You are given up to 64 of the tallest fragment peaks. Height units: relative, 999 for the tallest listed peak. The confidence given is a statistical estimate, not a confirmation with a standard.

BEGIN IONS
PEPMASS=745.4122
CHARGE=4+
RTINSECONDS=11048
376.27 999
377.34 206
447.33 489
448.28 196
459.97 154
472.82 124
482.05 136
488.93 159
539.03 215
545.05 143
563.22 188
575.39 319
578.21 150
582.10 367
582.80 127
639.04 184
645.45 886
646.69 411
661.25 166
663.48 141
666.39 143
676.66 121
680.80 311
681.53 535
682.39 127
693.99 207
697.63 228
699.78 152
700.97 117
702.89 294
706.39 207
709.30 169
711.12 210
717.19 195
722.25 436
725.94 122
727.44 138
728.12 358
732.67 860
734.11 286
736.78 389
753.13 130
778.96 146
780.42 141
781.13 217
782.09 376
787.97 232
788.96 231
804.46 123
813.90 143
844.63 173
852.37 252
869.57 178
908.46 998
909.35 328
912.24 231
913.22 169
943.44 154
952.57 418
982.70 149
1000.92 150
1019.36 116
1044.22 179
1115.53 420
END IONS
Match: (+229.16)-VPASAYSAIEAALTQLSDPAAFQAK(+229.16) (0.90)
Modifications: a TMT 6/10/11-plex tag on the N-terminus and a TMT 6/10/11-plex tag on K25
Precursor mass error: +1.0 ppm
Backbone bonds with an ion: 9 of 24
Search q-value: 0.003
Species: Paratrimastix pyriformis
Order not shown by the fragments: V1-A12, L13-T14, D18-A21
Fragment annotation: 376.27 y(1), 377.34 y(1) M+1, 447.33 y(2), 448.28 y(2) M+1, 539.03 y(8)^2, 575.39 y(3), 639.04 y(10)^2, 680.80 b(12)^2, 722.25 y(4), 787.97 b(14)^2, 908.46 b(16)^2

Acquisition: The sample comes from Paratrimastix pyriformis. Experimental condition: material: cells; tmt channels: differential centrifugation subcellular fractions (LOPIT). Digest: trypsin. The peptide ions were fragmented by CID; the mass spectrometer was Orbitrap Fusion. Fragments were measured at unit resolution, so match them within 0.5 m/z.